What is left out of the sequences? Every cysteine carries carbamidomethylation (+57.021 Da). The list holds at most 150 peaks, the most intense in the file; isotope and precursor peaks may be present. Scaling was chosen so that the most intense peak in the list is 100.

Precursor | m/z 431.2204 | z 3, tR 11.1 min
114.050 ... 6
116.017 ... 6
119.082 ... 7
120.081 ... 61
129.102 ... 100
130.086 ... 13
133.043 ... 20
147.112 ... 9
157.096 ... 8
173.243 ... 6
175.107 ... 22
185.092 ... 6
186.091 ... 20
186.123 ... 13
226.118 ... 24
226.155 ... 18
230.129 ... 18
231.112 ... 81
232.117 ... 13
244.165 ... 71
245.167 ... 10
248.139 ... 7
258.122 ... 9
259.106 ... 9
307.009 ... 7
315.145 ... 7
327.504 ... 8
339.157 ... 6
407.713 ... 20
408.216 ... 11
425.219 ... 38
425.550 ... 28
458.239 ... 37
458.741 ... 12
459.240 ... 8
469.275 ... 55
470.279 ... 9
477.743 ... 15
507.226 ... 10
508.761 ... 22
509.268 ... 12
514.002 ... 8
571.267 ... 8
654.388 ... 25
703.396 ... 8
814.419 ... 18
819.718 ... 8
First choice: QFTTCGKPQPK
Match confidence: secure, 99%
Mods: only the fixed ones
Formula: C56H90N16O17S
Calculated monoisotopic mass: 1290.6391 Da
Error: +0.2 ppm
Intensity explained: 70%
Bonds covered: 7 of 10
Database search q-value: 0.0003
Protein: trypsin (habp2, A0A1S3N3C0)
Protein positions: 364-374
Species: Salmo salar
Precursor neutral mass: 1290.639 Da
Ions assigned: 120.081 = imm(F) | 129.102 = y1-H2O | 130.086 = y1-NH3 | 133.043 = imm(C(cam)) | 147.112 = y1 | 186.123 = int GK | 226.118 = int PQ | 226.155 = y2-H2O | 244.165 = y2 | 245.167 = y2 iso1 | 248.139 = a2 | 258.122 = b2-H2O | 259.106 = b2-NH3 | 407.713 = y7++ | 408.216 = y7++ iso1 | 425.219 = p-H2O+++ | 425.550 = p-H2O+++ iso1 | 458.239 = y8++ | 458.741 = y8++ iso1 | 459.240 = y8++ iso2 | 469.275 = y4 | 470.279 = y4 iso1 | 508.761 = y9++ | 509.268 = y9++ iso1 | 654.388 = y6 | 814.419 = y7

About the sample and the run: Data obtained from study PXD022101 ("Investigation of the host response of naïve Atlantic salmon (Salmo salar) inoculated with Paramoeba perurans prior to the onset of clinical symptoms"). The biological material was derived from Salmo salar. Serum diluted in Tris/SDS buffer, reduced with DTT, FASP clean-up, iodoacetamide alkylation, trypsin digestion, C18 StageTip desalting; 60 min C18 nanoLC gradient, Q Exactive data-dependent top-12 HCD, label-free. Conditions of this sample: material: blood serum. Digestion enzyme: trypsin. Fragmentation was carried out by HCD, with Q Exactive as the instrument.